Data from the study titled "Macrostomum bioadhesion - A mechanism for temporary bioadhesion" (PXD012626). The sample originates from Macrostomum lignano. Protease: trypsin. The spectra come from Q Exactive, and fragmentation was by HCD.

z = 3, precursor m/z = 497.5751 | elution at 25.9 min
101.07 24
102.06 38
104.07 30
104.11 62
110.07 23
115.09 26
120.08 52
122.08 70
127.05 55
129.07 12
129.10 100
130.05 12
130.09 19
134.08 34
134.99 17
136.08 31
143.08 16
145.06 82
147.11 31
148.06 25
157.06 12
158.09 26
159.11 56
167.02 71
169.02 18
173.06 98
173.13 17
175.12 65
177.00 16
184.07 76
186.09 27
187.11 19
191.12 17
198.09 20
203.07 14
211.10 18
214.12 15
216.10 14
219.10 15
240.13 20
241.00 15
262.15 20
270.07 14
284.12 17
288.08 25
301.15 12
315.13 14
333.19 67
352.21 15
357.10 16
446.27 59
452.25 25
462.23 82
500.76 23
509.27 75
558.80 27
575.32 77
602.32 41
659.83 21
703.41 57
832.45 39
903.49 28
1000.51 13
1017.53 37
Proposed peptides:
- DGDSVNAEKEIASR (prob. 99%)
Molecular formula: C59H99N19O26; Error: +1.7 ppm; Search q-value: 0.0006; Measured neutral mass: 1489.703 Da; Stretches of unproven order: D1-G2
Assignments:
101.07 24 ?
102.06 38 imm(E)
104.07 30 ?
104.11 62 ?
110.07 23 ?
115.09 26 ?
120.08 52 ?
122.08 70 ?
127.05 55 ?
129.07 12 ?
129.10 100 ?
130.05 12 ?
130.09 19 ?
134.08 34 ?
134.99 17 ?
136.08 31 ?
143.08 16 ?
145.06 82 a2
147.11 31 ?
148.06 25 ?
157.06 12 ?
158.09 26 y1-NH3
159.11 56 internal SV-CO
167.02 71 ?
169.02 18 ?
173.06 98 b2
173.13 17 ?
175.12 65 y1
177.00 16 ?
184.07 76 ?
186.09 27 internal NA
187.11 19 internal SV
191.12 17 ?
198.09 20 ?
203.07 14 internal DS
211.10 18 ?
214.12 15 internal VN
216.10 14 ?
219.10 15 ?
240.13 20 ?
241.00 15 ?
262.15 20 y2
270.07 14 b3-H2O
284.12 17 ?
288.08 25 b3
301.15 12 internal SVN
315.13 14 internal NAE
333.19 67 y3
352.21 15 y6 2+
357.10 16 b4-H2O
446.27 59 y4
452.25 25 y8 2+
462.23 82 ?
500.76 23 y9-NH3 2+
509.27 75 y9 2+
558.80 27 y10 2+
575.32 77 y5
602.32 41 y11 2+
659.83 21 y12 2+
703.41 57 y6
832.45 39 y7
903.49 28 y8
1000.51 13 y9-NH3
1017.53 37 y9